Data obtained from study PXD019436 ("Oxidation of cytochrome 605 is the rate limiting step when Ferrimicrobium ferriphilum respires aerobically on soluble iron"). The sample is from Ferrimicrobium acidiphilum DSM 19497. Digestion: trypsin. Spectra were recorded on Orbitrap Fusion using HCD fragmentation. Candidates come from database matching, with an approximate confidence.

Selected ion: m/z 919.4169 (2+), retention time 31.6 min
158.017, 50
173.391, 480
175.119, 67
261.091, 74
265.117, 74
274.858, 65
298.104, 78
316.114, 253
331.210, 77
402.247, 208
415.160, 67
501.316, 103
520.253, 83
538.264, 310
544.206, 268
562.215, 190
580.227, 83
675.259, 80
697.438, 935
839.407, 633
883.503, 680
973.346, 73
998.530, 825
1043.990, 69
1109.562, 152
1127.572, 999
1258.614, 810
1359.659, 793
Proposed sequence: EGEYTMEDGQ(+0.98)PVVAGVR [98%]
Modified residues: deamidation on Q10
Calculated mass: 1836.8200 Da
Precursor error: -0.4 ppm
Explained intensity: 75%
Protein match: Isoleucine--tRNA ligase (ileS, A0A0D8FWJ5)
Position in protein: 924-940
Taxon: Ferrimicrobium acidiphilum
Stretches of unproven order: E1-E3, G9-Q10, P11-V12, G15-V16
Assigned peaks: {"y1": 175.119, "y3": 331.210, "y4": 402.247, "y5": 501.316, "y7": 697.438, "y9": 883.503, "y10": 998.530, "y11": 1127.572, "y12": 1258.614, "y13": 1359.659, "b3": 316.114, "b5": 580.227, "y11-H2O": 1109.562, "b3-H2O": 298.104, "b5-H2O": 562.215, "internal-ME": 261.091, "internal-YT": 265.117}